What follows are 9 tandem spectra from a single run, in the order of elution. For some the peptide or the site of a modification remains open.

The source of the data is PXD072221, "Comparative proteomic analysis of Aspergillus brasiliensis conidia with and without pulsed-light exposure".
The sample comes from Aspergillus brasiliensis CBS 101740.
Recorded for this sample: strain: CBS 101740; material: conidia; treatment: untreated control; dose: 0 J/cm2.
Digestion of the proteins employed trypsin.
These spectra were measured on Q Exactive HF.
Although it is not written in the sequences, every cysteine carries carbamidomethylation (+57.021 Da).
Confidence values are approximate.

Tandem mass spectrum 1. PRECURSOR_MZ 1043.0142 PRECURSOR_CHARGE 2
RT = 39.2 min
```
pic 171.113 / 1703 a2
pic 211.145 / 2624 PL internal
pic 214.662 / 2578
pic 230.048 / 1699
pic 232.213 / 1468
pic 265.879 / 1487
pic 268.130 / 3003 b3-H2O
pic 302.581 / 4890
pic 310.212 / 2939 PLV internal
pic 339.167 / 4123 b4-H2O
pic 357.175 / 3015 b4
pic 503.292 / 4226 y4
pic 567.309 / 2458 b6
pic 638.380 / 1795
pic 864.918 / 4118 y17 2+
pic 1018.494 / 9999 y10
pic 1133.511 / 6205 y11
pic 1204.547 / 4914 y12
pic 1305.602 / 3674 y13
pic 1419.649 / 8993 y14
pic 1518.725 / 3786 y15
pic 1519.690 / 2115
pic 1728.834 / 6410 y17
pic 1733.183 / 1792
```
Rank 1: PTSAPLVNTAN[Deamidated]GASANDNITR
Reliability: 90%
Precursor error: +0.2 ppm; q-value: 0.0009; Protein: ATP citrate synthase (ASPBRDRAFT_113236, A0A1L9V0Q9); Residues whose order the peaks leave open: P1-A4, P5-L6, G12-D17, N18-R21

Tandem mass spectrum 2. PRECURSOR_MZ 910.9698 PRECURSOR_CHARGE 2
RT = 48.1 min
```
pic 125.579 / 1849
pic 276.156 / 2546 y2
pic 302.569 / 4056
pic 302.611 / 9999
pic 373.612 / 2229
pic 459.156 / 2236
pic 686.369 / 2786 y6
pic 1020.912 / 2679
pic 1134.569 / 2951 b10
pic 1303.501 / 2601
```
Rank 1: TFGYTNHTVLPEALEK with an M+1 precursor
Reliability: 60%
Other contenders: another sequence or form (prob. 40%)

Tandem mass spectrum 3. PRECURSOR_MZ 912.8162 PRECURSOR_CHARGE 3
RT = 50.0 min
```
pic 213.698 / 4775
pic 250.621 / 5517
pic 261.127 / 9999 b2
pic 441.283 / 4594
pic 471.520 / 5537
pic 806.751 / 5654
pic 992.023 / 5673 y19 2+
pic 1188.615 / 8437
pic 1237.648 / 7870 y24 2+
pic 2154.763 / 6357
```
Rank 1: IM[Oxidation]VFTSGPATEGPGHVVGPELKEPIR with an M+2 precursor
Reliability: 60%
Other contenders: another sequence or form (prob. 40%)

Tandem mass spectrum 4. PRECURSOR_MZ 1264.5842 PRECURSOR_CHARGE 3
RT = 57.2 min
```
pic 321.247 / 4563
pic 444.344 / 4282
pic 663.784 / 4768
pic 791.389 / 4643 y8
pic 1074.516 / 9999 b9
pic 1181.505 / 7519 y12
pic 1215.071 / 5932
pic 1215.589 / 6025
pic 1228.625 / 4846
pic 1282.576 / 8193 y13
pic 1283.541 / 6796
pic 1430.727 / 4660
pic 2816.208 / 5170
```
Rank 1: VPQTTRFEDGPNSTGVYMQASQLTGM[Oxidation]DATGINDGSK with an M+2 precursor
Reliability: 55%
Other contenders: another sequence or form (prob. 45%)

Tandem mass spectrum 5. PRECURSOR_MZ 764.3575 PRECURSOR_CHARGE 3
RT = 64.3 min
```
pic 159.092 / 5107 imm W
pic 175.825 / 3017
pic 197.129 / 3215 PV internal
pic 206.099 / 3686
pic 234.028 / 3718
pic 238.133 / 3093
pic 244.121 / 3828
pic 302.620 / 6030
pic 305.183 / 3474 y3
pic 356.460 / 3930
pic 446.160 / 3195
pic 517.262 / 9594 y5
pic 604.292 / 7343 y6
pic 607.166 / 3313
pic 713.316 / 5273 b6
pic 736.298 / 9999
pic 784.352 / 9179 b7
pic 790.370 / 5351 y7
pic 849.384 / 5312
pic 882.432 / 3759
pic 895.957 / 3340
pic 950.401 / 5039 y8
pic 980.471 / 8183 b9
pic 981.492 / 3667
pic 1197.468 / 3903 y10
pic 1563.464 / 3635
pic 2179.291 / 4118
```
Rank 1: ALFDHEAPVLSCCWSPDGTK with an M+1 precursor
Reliability: 90%
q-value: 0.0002; Protein: WD40 repeat protein poxJ (ASPBRDRAFT_121699, A0A1L9UQT5); Residues whose order the peaks leave open: A1-E6, P8-V9, S11-C12, P16-D17, G18-K20

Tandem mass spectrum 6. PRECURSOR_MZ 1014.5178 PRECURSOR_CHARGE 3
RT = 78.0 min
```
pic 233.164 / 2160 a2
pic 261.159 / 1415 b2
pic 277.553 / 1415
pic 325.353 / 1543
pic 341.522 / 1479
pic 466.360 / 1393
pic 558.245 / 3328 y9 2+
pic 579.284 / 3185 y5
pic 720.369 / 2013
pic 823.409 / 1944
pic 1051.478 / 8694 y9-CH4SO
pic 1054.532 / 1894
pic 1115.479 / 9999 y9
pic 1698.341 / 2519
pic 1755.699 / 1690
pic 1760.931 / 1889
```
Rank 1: IFTPLLHYLDDNKEIIPM[Oxidation]EYPYGSR with an M+1 precursor
Reliability: 55%
Other contenders: another sequence or form (prob. 45%)

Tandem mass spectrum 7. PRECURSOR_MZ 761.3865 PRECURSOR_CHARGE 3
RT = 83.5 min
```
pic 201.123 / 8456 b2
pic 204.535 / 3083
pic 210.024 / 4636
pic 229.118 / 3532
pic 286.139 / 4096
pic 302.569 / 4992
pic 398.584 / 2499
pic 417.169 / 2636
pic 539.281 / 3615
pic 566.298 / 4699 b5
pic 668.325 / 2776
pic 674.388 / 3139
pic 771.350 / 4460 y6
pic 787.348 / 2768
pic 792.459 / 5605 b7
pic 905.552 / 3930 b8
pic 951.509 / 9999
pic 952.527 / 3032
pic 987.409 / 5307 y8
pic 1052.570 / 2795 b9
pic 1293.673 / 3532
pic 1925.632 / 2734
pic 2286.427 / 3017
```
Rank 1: SIVHEIILM[Oxidation]LESEGYFDRN with an M+1 precursor
Reliability: 90%
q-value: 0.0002; Protein: Sulfate adenylyltransferase (MET3, A0A1L9V2V9); Residues whose order the peaks leave open: S1-I2, V3-E5, L10-E11, S12-E13, G14-N19

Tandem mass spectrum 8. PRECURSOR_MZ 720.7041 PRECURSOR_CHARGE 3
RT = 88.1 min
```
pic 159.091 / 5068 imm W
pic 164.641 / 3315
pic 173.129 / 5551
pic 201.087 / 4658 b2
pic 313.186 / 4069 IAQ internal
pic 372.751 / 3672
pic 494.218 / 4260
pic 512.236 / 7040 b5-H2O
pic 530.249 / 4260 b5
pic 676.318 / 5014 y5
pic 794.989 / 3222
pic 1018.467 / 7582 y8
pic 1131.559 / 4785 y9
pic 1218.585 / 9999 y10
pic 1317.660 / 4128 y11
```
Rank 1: EALSEIAQVSLDNLEDWVK with an M+1 precursor
Reliability: 90%
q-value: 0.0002; Protein: D-lactate dehydrogenase (ASPBRDRAFT_39709, A0A1L9US50); Residues whose order the peaks leave open: E1-A2, L3-E5, I6-Q8, D12-L14, E15-K19

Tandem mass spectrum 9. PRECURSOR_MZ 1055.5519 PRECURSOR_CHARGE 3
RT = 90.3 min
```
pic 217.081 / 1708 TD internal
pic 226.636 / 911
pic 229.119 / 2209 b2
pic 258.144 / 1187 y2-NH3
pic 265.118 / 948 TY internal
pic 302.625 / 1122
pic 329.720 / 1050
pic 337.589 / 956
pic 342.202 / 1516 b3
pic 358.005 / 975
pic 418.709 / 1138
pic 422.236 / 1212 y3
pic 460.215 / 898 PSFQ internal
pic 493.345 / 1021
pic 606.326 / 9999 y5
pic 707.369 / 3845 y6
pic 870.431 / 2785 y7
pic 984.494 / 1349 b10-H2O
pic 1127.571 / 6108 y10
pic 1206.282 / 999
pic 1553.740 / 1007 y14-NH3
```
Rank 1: DLINGLSSTTYVLITDTNIGSLYTPSFQK with an M+3 precursor
Reliability: 85%
Other contenders: another sequence or form (prob. 15%)
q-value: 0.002; Protein: Pentafunctional AROM polypeptide (ASPBRDRAFT_506980, A0A1L9UP61); Residues whose order the peaks leave open: D1-L2, N4-I19, G20-L22, P25-S26, F27-K29